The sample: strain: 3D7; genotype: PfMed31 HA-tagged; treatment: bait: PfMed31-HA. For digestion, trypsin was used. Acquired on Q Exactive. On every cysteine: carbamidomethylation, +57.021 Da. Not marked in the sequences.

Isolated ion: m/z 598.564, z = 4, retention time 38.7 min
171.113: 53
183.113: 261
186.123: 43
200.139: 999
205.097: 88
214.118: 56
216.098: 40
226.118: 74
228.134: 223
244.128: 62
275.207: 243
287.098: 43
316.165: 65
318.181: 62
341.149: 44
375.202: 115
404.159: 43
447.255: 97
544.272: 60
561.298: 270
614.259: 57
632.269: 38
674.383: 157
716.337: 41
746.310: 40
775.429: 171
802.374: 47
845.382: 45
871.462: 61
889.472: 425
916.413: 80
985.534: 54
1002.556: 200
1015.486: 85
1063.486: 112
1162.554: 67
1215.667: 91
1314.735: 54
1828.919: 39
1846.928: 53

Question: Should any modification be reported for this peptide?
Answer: No modification to report.

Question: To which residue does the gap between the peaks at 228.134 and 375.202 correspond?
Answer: Here the gap is 147.068, a match for phenylalanine (F) with its residue mass of 147.068.

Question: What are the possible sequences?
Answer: {"NLFGIECDKVNVLNTLNGDKK": "99%"}

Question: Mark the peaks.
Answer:
- 275.207: y2
- 447.255: y4
- 561.298: y5
- 674.383: y6
- 775.429: y7
- 889.472: y8
- 1002.556: y9
- 1215.667: y11
- 1314.735: y12
- 1846.928: y16
- 228.134: b2
- 375.202: b3
- 544.272: y5-NH3
- 871.462: y8-H2O
- 985.534: y9-NH3
- 1828.919: y16-H2O
- 200.139: a2
- 171.113: int(GI)
- 186.123: int(VN-CO)
- 205.097: int(FG)
- 214.118: int(VN)
- 216.098: int(NT)
- 244.128: int(DK)
- 287.098: int(NGD)
- 318.181: int(LFG)
- 404.159: int(CDK)

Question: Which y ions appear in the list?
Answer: y2, y4, y5, y6, y7, y8, y9, y11, y12 and y16.

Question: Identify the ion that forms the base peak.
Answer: m/z 200.139 represents a2, namely the first 2 residues (NL), charge 1+, minus CO.

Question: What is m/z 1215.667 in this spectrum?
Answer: The peak at m/z 1215.667 comes from y11, that is, the last 11 residues (NVLNTLNGDKK), charge 1+.

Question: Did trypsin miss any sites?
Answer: Count: 2. Location: after K9 and K20.